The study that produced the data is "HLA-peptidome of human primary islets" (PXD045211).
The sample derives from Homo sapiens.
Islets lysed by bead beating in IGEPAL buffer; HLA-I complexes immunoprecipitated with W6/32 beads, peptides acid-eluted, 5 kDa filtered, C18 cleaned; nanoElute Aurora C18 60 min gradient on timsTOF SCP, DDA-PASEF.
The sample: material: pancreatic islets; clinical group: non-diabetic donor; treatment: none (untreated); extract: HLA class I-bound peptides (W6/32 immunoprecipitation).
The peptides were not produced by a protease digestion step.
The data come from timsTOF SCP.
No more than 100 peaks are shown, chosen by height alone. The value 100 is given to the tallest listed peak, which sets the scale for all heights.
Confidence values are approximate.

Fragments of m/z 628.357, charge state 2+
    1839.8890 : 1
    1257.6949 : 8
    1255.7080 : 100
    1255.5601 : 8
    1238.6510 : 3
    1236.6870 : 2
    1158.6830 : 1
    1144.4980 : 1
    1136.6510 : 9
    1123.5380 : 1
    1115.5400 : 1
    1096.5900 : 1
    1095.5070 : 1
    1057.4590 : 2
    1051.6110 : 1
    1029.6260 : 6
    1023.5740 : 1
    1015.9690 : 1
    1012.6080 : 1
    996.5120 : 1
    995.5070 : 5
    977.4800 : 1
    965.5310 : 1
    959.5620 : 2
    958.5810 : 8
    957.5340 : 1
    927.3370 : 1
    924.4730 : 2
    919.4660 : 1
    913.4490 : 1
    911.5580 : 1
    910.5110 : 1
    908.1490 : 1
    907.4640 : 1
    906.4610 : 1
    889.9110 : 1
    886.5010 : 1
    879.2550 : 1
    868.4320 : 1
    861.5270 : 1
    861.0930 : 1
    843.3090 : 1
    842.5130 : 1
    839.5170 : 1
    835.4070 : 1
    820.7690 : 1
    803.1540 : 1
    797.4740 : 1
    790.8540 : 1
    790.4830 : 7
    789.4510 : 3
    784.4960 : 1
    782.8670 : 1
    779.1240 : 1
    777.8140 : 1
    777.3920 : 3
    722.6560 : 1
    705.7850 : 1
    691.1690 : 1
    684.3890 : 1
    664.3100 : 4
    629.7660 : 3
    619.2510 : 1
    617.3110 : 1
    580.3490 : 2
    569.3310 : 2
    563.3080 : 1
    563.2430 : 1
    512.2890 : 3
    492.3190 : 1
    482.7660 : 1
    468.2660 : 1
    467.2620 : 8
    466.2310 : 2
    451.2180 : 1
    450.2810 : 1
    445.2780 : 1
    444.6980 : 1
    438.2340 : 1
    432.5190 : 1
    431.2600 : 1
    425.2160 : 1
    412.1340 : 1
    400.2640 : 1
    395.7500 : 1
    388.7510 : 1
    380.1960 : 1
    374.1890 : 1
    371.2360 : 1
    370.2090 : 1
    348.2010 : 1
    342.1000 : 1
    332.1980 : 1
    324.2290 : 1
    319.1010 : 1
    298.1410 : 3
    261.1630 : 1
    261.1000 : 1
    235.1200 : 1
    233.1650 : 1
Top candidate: PEAPAPLLPHIT
Reliability: 99%
Mods: none
Chemical formula: C59H94N14O16
Intensity explained: 67%
Cleavages seen: 10 of 11
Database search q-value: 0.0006
Protein: Bcl-2-like protein 13 (BCL2L13, Q9BXK5)
Fragment ions: b3 (298.14), int PLL (324.23), int LPH (348.20), y3 (370.21), y7++ (395.75), y8++ (431.26), a5 (438.23), b5 (466.23), y4 (467.26), y4 isotope (468.27), int PAPLL (492.32), b10++ (512.29), y5 (580.35), b8 (789.45), y7 (790.48), y8 (861.53), b9 (886.50), y9 (958.58), b10 (1023.57), y10 (1029.63), b11 (1136.65), y11 (1158.68), prec (1255.71)